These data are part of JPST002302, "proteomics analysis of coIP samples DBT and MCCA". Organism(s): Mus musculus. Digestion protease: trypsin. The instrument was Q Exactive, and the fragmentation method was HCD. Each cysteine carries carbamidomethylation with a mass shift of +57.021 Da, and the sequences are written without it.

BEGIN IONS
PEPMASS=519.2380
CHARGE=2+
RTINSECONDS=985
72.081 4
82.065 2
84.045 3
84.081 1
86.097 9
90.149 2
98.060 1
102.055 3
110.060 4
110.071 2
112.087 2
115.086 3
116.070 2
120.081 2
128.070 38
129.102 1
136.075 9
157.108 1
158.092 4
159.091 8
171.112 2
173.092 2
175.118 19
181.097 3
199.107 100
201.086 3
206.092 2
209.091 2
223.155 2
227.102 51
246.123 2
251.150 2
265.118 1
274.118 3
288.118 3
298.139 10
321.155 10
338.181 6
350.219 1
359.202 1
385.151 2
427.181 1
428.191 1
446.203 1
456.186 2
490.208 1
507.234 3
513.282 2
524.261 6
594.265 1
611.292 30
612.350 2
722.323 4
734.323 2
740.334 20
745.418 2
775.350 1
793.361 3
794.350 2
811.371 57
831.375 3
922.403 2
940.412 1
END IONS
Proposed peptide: [+26.0157]-AEAESWYR - 0.85
Precursor error: +0.0 ppm
Explained intensity: 78%
Bonds covered: 7 of 7
Precursor neutral mass: 1036.461 Da
Peaks accounted for: 175.12 y1; 338.18 y2; 524.26 y3; 611.29 y4; 740.33 y5; 811.37 y6; 940.41 y7; 98.06 b1; 227.10 b2; 298.14 b3; 427.18 b4; 157.11 y1-H2O; 158.09 y1-NH3; 321.16 y2-NH3; 507.23 y3-NH3; 594.27 y4-NH3; 722.32 y5-H2O; 793.36 y6-H2O; 794.35 y6-NH3; 922.40 y7-H2O; 209.09 b2-H2O; 199.11 a2; 173.09 int(EA-CO); 201.09 int(EA); 246.12 int(SW-CO); 274.12 int(SW); 288.12 int(AES); 84.05 immonium E-H2O; 102.06 immonium E; 112.09 immonium R-NH3; 136.08 immonium Y; 159.09 immonium W